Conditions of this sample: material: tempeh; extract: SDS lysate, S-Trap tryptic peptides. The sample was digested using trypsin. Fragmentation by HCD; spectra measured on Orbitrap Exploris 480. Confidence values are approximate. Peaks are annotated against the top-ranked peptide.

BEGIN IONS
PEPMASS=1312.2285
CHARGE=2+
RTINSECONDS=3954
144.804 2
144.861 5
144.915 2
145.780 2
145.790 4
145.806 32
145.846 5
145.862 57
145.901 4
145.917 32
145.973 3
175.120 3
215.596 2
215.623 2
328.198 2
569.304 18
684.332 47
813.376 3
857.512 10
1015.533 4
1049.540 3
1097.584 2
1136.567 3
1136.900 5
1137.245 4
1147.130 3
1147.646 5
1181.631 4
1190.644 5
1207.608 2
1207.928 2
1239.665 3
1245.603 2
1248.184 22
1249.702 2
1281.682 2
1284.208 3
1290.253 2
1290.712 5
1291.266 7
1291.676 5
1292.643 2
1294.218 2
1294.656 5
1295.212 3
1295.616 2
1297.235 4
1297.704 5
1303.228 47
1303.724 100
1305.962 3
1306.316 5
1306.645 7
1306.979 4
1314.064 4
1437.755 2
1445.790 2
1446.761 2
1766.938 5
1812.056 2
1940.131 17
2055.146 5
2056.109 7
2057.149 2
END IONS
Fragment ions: b5 at 569.304; b6 at 684.332; b7 at 813.376; y9 at 857.512; b21++ at 1147.130; b22-H2O++ at 1181.631; b22++ at 1190.644; b10-H2O at 1207.608; precursor-H2O++ at 1303.228; precursor-NH3++ at 1303.724; b15 at 1766.938; y18 at 1940.131; y19 at 2055.146
Ranked matches: {"LRSPDDERKQIVTVEGGLSVISPK": "90%"}
Precursor mass error: +3.2 ppm; Intensity explained: 47%; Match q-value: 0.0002; Order not fixed by the main ion series: L1-D5, R8-E15, G16-I21, P23-K24